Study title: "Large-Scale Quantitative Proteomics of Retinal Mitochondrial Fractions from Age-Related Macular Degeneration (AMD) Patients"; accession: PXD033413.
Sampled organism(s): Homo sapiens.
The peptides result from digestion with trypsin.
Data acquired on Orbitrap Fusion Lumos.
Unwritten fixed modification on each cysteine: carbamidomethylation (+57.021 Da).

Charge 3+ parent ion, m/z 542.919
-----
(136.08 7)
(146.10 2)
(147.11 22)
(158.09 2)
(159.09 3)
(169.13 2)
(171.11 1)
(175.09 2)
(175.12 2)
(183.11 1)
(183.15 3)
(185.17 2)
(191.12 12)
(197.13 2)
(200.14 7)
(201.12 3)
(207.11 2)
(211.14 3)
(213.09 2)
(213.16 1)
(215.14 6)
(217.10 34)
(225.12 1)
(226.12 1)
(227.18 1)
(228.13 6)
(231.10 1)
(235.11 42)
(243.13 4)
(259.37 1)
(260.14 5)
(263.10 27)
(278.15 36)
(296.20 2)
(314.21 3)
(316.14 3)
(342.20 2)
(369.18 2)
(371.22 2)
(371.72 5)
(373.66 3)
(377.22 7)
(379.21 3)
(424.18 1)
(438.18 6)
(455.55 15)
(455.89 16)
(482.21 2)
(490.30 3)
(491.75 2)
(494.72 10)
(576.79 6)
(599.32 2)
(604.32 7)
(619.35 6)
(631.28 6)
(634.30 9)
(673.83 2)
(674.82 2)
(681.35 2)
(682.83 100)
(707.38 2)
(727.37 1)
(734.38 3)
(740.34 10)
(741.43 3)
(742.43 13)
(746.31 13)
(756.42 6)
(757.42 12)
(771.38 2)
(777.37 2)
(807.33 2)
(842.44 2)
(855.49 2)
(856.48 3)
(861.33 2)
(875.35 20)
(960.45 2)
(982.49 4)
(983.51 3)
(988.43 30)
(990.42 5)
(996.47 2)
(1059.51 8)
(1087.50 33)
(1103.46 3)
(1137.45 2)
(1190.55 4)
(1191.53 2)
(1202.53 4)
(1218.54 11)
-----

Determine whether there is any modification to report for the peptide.
Negative.

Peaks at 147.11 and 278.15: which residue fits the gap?
The observed gap, 131.04, agrees with the residue mass of methionine (M), 131.04.

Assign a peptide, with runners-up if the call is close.
  FDPDRFDDELVMK	99%

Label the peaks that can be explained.
147.11 y(1), 185.17 int(LV-CO), 213.09 int(DP), 213.16 int(LV), 215.14 int(EL-CO), 225.12 int(EL-H2O), 235.11 a(2), 243.13 int(EL), 260.14 y(2)-H2O, 263.10 b(2), 278.15 y(2), 316.14 b(5)++, 342.20 int(ELV), 369.18 int(PDR), 377.22 y(3), 455.55 y(11)+++, 455.89 y(11)+++ isotope, 490.30 y(4), 576.79 y(9)++, 619.35 y(5), 631.28 b(5), 634.30 y(10)++, 673.83 y(11)-H2O++, 682.83 y(11)++, 734.38 y(6), 740.34 y(12)++, 746.31 int(PDRFDD), 996.47 y(8), 1137.45 b(9)